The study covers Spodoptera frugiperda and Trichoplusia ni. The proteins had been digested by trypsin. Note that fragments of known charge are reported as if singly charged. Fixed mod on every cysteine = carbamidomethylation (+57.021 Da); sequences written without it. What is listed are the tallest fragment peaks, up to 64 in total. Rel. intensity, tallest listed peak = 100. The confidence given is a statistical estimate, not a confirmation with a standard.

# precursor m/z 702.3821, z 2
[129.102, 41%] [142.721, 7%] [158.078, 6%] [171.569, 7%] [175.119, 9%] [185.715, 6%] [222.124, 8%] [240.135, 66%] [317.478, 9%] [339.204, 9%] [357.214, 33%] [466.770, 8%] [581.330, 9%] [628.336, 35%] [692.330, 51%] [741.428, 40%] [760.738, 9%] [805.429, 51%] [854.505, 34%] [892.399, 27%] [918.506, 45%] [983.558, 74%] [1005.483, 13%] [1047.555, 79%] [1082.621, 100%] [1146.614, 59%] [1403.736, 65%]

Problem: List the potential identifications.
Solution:
* EKVELILEQM[+15.9949]R [0.99]

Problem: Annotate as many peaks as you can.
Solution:
175.119 → y1
692.330 → y5
805.429 → y6
918.506 → y7
1047.555 → y8
1146.614 → y9
357.214 → b3
1082.621 → b9
741.428 → y6-CH4SO
983.558 → y8-CH4SO
240.135 → b2-H2O
339.204 → b3-H2O
581.330 → b5-H2O

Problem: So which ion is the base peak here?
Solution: m/z 1082.621 represents b9, namely the first 9 residues (EKVELILEQ), charge 1+.

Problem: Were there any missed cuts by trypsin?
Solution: Yes, 1; the enzyme did not cut after K2.

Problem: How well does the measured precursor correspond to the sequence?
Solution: The m/z calculates to 702.3818, so the error is +0.5 ppm.